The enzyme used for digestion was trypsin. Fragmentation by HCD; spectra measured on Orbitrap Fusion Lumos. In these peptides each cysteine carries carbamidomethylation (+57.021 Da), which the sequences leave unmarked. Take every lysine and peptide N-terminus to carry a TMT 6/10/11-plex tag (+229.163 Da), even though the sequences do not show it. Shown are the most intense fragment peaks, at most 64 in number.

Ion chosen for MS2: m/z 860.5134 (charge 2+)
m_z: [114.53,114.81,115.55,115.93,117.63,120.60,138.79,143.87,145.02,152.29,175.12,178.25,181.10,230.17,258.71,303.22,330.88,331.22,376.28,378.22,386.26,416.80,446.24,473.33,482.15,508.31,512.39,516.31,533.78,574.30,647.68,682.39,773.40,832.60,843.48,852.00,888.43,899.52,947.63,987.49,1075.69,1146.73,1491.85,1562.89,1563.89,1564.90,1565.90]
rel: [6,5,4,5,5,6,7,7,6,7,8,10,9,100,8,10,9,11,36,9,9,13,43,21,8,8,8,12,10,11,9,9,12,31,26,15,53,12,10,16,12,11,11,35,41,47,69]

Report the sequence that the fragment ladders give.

The precursor ion at m/z 860.5134 carries charge 2+, so its neutral mass is 1719.012 Da.

y-ion ladder, read starting at the C-terminus, from H2O plus a proton (19.018):
y1 376.28: +357.26 = K(+229.16)
y3 832.60: +456.32 = possibly K(+229.16) + V
y4 947.63: +115.03 = D
y5 1075.69: +128.06 = Q
y6 1146.73: +71.04 = A
Step from the final y ion to the whole peptide (MH+): 573.29 = a gap, left open

Here is the b series, read from the N-terminus and starting from a proton (1.007):
b1 331.22: +330.21 = T with the terminal +229.16
b2 446.24: +115.02 = D
b3 574.30: +128.06 = Q
b5 773.40: +199.10 = possibly A + Q
b6 888.43: +115.03 = D
b7 987.49: +99.06 = V
(MH+ - H2O) less the final b ion: 714.52 = tentatively K(+229.16) + K(+229.16)

Across the two ladders, b 987.49 to the complement of y 376.28: 357.26 = K(+229.16)

Assigned peptide TDQAQDVKK, theoretical mass 1719.014 Da.

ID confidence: 99%
Peaks accounted for: whole tag at 230.17, b6 at 888.43, b2 at 446.24, y1 at 376.28, y3 at 832.60, b7 at 987.49, parent-NH3++ at 852.00, b5 at 773.40, y5 at 1075.69, b3 at 574.30, b1 at 331.22, y6 at 1146.73, y4 at 947.63, a1 at 303.22